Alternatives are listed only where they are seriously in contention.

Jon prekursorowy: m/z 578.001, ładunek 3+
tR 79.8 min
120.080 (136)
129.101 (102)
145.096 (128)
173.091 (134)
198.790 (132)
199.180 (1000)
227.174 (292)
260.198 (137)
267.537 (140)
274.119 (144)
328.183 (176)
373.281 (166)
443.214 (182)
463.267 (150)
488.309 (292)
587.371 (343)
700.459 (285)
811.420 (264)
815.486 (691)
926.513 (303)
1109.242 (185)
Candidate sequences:
- LIFGSVTAQDLVDIIK - 0.90
Share of listed intensity explained: 84%
Order taken from the database: F3-Q9, I15-K16
Marked peaks:
mz,ion
120.080,Imm-F
129.101,y1-H2O
145.096,int. TA-CO
173.091,int. TA
199.180,a2
227.174,b2
260.198,y2
328.183,int. DLV
373.281,y3
443.214,int. DLVD
463.267,y8-H2O++
488.309,y4
587.371,y5
700.459,y6
815.486,y7
926.513,y8-NH3

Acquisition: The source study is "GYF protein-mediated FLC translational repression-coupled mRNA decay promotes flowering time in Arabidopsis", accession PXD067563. Organism of origin: Arabidopsis thaliana. Recorded for this sample: material: seedlings; time: 1 week old; genotype: wild type; treatment: GFP-Trap pull-down; extract: GFP-Trap immunoprecipitate, on-bead digest. Proteins were cut into peptides with trypsin. Measured on Orbitrap Eclipse (HCD).